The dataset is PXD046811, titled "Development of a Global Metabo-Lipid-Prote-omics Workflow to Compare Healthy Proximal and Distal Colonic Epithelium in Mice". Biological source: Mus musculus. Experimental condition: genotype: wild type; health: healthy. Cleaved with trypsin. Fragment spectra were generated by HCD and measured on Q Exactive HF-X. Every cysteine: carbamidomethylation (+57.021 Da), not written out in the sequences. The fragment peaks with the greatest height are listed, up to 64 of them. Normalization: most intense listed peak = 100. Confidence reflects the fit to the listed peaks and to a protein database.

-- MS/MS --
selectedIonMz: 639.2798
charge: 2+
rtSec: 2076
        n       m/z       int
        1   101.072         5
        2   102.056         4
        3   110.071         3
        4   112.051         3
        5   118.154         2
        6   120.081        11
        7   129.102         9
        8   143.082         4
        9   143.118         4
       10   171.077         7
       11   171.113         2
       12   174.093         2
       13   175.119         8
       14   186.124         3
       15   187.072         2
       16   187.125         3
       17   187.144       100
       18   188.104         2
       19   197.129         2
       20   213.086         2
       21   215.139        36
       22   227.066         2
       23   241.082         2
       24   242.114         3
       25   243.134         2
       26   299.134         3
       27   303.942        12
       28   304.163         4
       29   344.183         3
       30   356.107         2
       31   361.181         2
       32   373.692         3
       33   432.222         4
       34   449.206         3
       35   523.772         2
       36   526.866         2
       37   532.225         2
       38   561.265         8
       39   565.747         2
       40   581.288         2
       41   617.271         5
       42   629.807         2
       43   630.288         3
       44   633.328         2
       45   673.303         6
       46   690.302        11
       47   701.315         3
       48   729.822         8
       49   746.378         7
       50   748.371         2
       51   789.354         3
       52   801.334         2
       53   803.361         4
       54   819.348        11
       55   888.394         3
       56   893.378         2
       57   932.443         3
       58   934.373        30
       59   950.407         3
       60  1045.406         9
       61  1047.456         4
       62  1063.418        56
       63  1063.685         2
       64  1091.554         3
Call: TLEDEEEQER
Confidence: confident, 99%
Modifications: none
Elemental formula: C50H80N14O25
Monoisotopic mass: 1276.5419 Da
Precursor error: +2.5 ppm
Explained intensity: 65%
Bond coverage: 8 of 9
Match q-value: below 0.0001
Source protein: Ladinin-1 (Lad1, P57016)
Taxon: Mus musculus
Measured neutral mass: 1276.545 Da
Residues the ladder does not order: T1-L2
Peak identities:
mz,ion
101.072,imm(Q)
102.056,imm(E)
175.119,y_1
187.144,a_2
197.129,b_2-H2O
215.139,b_2
243.134,internal-LE
304.163,y_2
344.183,b_3
432.222,y_3
561.265,y_4
690.302,y_5
801.334,y_6-H2O
819.348,y_6
934.373,y_7
1045.406,y_8-H2O
1063.418,y_8